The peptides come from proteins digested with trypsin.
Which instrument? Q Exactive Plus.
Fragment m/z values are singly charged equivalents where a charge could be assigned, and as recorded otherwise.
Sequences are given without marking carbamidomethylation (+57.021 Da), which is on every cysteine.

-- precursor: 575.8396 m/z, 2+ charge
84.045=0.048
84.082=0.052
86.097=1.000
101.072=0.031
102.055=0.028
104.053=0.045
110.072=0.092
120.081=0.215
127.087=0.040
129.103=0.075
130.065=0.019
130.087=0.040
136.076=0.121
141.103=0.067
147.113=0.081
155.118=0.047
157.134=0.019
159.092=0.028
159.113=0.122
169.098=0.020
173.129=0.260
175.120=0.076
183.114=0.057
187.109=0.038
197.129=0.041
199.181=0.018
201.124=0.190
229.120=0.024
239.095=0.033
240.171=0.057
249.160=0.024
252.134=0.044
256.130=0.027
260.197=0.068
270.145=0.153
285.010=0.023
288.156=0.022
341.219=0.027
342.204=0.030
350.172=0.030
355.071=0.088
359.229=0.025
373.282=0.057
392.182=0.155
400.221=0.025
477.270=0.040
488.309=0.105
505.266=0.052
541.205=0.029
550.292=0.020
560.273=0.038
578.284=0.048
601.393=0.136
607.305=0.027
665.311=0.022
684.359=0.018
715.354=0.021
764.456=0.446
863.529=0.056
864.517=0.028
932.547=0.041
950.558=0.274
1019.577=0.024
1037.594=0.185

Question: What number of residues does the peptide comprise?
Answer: Number of residues: 10.

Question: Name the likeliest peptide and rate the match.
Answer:
#1 LSSVYLDILK [near certain]

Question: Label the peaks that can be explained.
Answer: y1+ = 147.113 | y2+ = 260.197 | y3+ = 373.282 | y4+ = 488.309 | y5+ = 601.393 | y6+ = 764.456 | y7+ = 863.529 | y8+ = 950.558 | y9+ = 1037.594 | b2+ = 201.124 | b3+ = 288.156 | b5+ = 550.292 | y1-H2O+ = 129.103 | y1-NH3+ = 130.087 | y8-H2O+ = 932.547 | y9-H2O+ = 1019.577 | b2-H2O+ = 183.114 | b3-H2O+ = 270.145 | a2+ = 173.129 | internal SV-CO = 159.113 | internal SV-H2O = 169.098 | internal SV = 187.109 | internal LD = 229.120 | internal LDI = 342.204 | internal SVY = 350.172 | internal YLD = 392.182 | internal YLDI = 505.266 | Imm-K-NH3 = 84.082 | Imm-L/I = 86.097 | Imm-Y = 136.076